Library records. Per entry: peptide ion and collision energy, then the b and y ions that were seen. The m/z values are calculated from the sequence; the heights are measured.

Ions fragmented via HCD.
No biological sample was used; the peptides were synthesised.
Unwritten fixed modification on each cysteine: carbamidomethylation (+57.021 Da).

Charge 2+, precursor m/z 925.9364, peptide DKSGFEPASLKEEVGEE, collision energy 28
148.060 (9%) = y1
244.129 (26%) = b2
277.103 (3%) = y2
331.161 (14%) = b3
334.124 (11%) = y3
388.183 (8%) = b4
433.193 (19%) = y4
535.251 (19%) = b5
562.235 (6%) = y5
594.293 (2%) = y11++
645.322 (5%) = b12++
664.294 (82%) = b6
691.278 (6%) = y6
709.844 (19%) = b13++
759.378 (45%) = b14++
761.346 (4%) = b7
787.888 (13%) = b15++
804.375 (5%) = y15++
819.373 (21%) = y7
832.384 (15%) = b8
852.410 (52%) = b16++
868.423 (24%) = y16++
919.416 (10%) = b9
932.457 (11%) = y8
1019.489 (15%) = y9
1032.500 (19%) = b10
1090.526 (5%) = y10
1160.595 (11%) = b11
1187.579 (100%) = y11
1289.637 (6%) = b12
1316.622 (18%) = y12
1418.680 (16%) = b13
1463.690 (4%) = y13
1517.748 (6%) = b14
1520.712 (10%) = y14
1574.770 (2%) = b15
1607.744 (18%) = y15

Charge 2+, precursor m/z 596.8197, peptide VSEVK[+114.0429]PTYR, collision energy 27
175.119 (7%) = y1
187.108 (12%) = b2
316.150 (21%) = b3
389.714 (8%) = y5++
415.219 (8%) = b4
439.248 (22%) = y6++
503.769 (6%) = y7++
536.283 (100%) = y4
547.285 (41%) = y8++
657.357 (22%) = b5
778.421 (54%) = y5
877.489 (32%) = y6
1006.532 (23%) = y7
1093.564 (15%) = y8

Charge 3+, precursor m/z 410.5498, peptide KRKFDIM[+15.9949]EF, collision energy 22
166.086 (19%) = y1
338.200 (2%) = b5++
394.742 (3%) = b6++
468.260 (32%) = b7++
532.781 (100%) = b8++

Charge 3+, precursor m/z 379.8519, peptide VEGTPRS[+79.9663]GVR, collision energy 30
175.119 (100%) = y1
229.118 (58%) = b2
274.187 (6%) = y2
331.209 (39%) = y3
376.184 (53%) = y6++
426.708 (7%) = y7++
455.219 (53%) = y8++
498.207 (7%) = y4
519.740 (36%) = y9++
751.361 (9%) = y6

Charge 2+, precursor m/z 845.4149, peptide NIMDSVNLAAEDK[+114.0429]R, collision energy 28
175.119 (8%) = y1
228.134 (68%) = b2
359.175 (17%) = b3
417.257 (30%) = y2
474.202 (22%) = b4
532.284 (17%) = y3
561.234 (17%) = b5
660.302 (19%) = b6
661.326 (29%) = y4
731.851 (51%) = y12++
732.363 (100%) = y5
774.345 (7%) = b7
788.393 (14%) = y13++
803.401 (95%) = y6
887.429 (23%) = b8
916.485 (32%) = y7
958.466 (12%) = b9
1030.528 (92%) = y8
1129.596 (35%) = y9
1216.628 (31%) = y10
1331.655 (57%) = y11
1462.695 (48%) = y12